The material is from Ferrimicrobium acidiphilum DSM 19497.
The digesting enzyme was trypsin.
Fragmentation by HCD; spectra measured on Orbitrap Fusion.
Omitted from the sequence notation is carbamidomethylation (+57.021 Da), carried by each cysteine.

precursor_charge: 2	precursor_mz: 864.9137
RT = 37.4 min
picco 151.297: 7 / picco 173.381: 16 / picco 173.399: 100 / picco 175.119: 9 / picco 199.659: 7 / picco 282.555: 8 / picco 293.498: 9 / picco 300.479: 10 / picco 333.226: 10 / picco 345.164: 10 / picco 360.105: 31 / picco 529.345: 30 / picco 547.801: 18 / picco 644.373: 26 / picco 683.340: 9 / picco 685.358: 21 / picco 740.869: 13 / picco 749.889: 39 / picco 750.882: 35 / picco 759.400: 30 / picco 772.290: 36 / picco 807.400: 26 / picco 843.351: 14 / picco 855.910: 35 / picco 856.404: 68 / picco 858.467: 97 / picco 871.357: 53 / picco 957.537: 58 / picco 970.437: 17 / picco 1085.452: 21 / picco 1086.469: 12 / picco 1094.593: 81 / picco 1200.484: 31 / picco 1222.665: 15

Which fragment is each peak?
175.119  y1
360.105  b3
529.345  y4
547.801  y9++
644.373  y5
685.358  y11++
749.889  y12++
759.400  y6
772.290  b6
807.400  y13++
855.910  prec-H2O++
856.404  prec-NH3++
858.467  y7
871.357  b7
957.537  y8
970.437  b8
1085.452  b9
1094.593  y9
1200.484  b10
1222.665  y10

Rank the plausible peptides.
DDEFQHVVDDIQLR
ID confidence: firm, 99%